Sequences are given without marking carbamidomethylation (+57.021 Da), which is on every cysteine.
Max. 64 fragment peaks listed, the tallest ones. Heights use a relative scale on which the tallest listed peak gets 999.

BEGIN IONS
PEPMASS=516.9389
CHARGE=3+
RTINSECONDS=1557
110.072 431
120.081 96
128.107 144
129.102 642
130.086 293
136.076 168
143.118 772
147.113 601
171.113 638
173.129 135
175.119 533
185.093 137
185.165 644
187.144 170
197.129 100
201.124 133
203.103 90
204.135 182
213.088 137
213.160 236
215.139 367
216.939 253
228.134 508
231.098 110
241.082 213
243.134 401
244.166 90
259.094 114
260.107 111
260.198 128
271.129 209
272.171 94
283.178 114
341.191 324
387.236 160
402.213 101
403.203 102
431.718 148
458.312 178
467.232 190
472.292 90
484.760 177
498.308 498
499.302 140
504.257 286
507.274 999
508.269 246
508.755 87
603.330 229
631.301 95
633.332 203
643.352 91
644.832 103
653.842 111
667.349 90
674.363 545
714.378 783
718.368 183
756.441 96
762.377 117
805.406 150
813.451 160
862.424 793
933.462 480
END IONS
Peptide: IEELGSELKEHHK
Conf.: 90%
Lower-ranked matches: none
Modifications: none | Error: +0.3 ppm | Intensity explained: 21% | Organism: Mus musculus | Precursor neutral mass: 1547.795 Da | Order taken from the database: E3-G5, S6-H11
Fragment ions: y1 (147.11); y8++ (504.26); y11++ (653.84); y12++ (718.37); b2 (243.13); b11++ (633.33); y1-H2O (129.10); y1-NH3 (130.09); y11-H2O++ (644.83); a2 (215.14); H immonium (110.07)

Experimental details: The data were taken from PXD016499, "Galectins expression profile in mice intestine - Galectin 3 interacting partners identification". Source organism: Mus musculus. Experimental condition: strain: C57BL/6; material: jejunum enterocytes. The proteins had been digested by trypsin. Tandem mass spectra were obtained by HCD.